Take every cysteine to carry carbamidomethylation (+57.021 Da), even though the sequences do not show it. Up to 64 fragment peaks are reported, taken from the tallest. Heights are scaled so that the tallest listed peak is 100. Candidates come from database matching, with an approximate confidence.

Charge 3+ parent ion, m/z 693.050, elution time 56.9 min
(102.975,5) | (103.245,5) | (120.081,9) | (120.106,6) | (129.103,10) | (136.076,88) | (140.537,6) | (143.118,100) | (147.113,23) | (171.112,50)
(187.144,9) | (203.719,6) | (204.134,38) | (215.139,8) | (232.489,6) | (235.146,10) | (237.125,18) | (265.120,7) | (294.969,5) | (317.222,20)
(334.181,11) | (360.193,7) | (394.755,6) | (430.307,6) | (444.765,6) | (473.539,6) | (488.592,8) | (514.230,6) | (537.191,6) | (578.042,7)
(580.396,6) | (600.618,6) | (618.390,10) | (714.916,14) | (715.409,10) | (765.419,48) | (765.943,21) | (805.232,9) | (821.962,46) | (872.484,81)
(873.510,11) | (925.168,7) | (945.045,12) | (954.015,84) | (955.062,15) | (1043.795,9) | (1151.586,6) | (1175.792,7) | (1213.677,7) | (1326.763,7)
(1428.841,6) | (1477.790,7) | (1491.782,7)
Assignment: AVYTLTSLYRQYTSLLGK (prob. 0.99)
Monoisotopic mass: 2076.1255 Da | Share of listed intensity explained: 71% | Bond coverage: 9 of 17 | Protein: Diablo IAP-binding mitochondrial protein (DIABLO, Q9NR28) | Observed mass: 2076.128 Da | Order taken from the database: A1-V2, T6-Y12, T13-S14
Ion assignments: 129.103 y1-H2O, 136.076 Y immonium, 143.118 a2, 147.113 y1, 171.112 b2, 187.144 int TL-CO, 204.134 y2, 215.139 int TL, 237.125 int YT-CO, 265.120 int YT, 317.222 y3, 334.181 b3, 430.307 y4, 618.390 y6, 765.419 y13^2+, 821.962 y14^2+, 872.484 y15^2+, 954.015 y16^2+

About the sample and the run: The sample comes from Homo sapiens. Protein digestion was performed with trypsin. The fragments were produced by HCD.